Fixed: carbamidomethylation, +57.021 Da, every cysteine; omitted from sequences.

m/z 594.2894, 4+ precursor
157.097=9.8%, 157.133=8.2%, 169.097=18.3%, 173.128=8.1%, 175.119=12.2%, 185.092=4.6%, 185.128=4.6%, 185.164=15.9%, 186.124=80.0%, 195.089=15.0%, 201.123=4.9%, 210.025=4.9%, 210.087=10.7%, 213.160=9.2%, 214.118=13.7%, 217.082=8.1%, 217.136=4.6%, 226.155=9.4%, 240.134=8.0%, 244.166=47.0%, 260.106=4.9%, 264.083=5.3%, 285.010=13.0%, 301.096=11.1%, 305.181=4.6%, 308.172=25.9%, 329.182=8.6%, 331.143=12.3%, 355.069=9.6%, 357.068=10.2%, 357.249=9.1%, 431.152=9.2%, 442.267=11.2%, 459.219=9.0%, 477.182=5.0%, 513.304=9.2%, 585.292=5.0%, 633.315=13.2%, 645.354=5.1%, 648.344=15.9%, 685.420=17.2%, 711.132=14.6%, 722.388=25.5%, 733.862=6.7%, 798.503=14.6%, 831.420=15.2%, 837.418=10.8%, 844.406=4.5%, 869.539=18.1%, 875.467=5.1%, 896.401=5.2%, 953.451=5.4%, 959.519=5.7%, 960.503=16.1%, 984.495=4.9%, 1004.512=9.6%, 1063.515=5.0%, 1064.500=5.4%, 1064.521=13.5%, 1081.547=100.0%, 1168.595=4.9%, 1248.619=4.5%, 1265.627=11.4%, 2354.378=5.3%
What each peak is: 305.181 is y3 +GTK, 722.388 is y6 +RNF, 837.418 is y7 +D, 984.495 is y8 +F, 1081.547 is y9 +P, 1168.595 is y10 +S, 1265.627 is y11 +P, 633.315 is y11^2, 733.862 is y14^2 +GGS, 214.118 is b2 +NV, 1063.515 is y9-H2O, 1064.521 is y9-NH3, 1248.619 is y11-NH3, 896.401 is b17-NH3^2, 953.451 is b18-NH3^2, 186.124 is a2, 308.172 is int. LGH
Possible peptides:
  NVLGHMQQGGSPSPFDRNFGTK | 85%
Modifications: none
Molecular formula: C102H156N32O32S
Calculated monoisotopic mass: 2373.1284 Da
Mass error: +0.0 ppm
Share of listed intensity explained: 41%
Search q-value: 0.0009
Order not fixed by the main ion series: N1-V2, L3-Q8, G9-S11, R17-F19, G20-K22

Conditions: The digesting enzyme was trypsin. Recorded on Q Exactive.